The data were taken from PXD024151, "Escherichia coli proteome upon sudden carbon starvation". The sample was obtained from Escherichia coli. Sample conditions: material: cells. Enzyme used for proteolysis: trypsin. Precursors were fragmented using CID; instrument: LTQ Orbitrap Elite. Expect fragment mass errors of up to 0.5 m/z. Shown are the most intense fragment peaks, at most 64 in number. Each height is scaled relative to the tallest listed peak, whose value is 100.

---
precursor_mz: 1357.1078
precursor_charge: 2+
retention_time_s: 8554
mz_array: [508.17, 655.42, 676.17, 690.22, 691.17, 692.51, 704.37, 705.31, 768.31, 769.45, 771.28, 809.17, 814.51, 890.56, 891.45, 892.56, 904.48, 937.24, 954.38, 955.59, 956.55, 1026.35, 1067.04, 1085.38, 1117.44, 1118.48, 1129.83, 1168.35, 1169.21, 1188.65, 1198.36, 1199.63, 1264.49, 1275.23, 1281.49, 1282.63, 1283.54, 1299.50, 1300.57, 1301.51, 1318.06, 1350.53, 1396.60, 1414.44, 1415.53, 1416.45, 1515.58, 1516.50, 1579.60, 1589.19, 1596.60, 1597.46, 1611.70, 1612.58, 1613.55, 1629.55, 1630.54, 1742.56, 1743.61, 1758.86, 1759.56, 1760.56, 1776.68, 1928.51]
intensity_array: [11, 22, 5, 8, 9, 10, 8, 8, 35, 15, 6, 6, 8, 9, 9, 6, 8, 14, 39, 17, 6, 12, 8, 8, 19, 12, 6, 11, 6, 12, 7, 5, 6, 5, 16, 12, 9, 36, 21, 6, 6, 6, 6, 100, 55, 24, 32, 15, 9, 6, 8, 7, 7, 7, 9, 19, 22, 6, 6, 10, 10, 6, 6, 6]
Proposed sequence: FIEAMDDDFNTPEAYSVLFDM(ox)AR, probability 99%
Mods: oxidation on M21
Molecular formula: C120H173N27O41S2
Error: +10.6 ppm
Bonds covered: 10 of 22
Protein match: Cysteine--tRNA ligase (cysS, Q8XCT9)
Location: 342-364
Species: Escherichia coli
Order taken from the database: F1-D8, P12-E13, S16-V17, D20-R23
What each peak is: y4 = 508.17 | y5 = 655.42 | y6 = 768.31 | y8 = 954.38 | y9 = 1117.44 | y10 = 1188.65 | y12 = 1414.44 | y13 = 1515.58 | y14 = 1629.55 | y15 = 1776.68 | b8 = 937.24 | b10 = 1198.36 | b11 = 1299.50 | b14 = 1596.60 | b15 = 1759.56 | y14-H2O = 1611.70 | y15-H2O = 1758.86 | b11-H2O = 1281.49 | b14-NH3 = 1579.60 | b15-NH3 = 1742.56 | b17-NH3 = 1928.51 | y6 iso1 = 769.45 | y9 iso1 = 1118.48 | b11-H2O iso1 = 1282.63 | b11 iso1 = 1300.57 | y12 iso1 = 1415.53 | y13 iso1 = 1516.50 | b14 iso1 = 1597.46 | y14 iso1 = 1630.54 | b15-NH3 iso1 = 1743.61 | b15 iso1 = 1760.56